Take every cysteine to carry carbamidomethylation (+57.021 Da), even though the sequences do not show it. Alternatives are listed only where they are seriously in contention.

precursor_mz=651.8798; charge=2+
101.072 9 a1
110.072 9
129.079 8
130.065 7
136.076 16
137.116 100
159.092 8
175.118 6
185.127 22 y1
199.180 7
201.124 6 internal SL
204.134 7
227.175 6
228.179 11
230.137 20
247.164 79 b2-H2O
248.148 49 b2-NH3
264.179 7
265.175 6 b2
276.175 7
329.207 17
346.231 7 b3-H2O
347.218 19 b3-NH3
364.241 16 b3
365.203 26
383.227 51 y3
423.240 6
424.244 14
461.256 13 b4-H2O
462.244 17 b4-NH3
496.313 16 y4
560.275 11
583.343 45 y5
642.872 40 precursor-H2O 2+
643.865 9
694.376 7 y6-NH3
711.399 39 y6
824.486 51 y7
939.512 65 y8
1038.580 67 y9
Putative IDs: {"QK(+8)VDLQSLPTR(+10)": "firm, 99%"}
Mass error: +2.2 ppm; Explained intensity: 67%; Bonds covered: 8 of 10; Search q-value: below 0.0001; Protein match: Protein dpy-30 homolog (DPY30, Q9C005); Species: Homo sapiens; Observed mass: 1301.745 Da

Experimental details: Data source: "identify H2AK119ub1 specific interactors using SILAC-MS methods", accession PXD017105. The sample was taken from Homo sapiens. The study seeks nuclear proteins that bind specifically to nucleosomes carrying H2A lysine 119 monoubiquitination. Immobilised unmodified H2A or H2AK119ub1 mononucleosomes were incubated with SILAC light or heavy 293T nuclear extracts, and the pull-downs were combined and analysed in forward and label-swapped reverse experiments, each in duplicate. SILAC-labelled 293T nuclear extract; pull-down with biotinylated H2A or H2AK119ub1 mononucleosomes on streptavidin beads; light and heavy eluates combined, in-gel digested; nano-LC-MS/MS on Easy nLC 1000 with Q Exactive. Sample conditions: strain: HEK293T; material: nuclear extract pull-down; extract: mononucleosome pull-down, in-gel digest; bait: H2AK119ub1 mononucleosome and unmodified H2A mononucleosome mixed. The peptides result from digestion with trypsin. For these measurements the instrument was Q Exactive and fragmentation was done by HCD.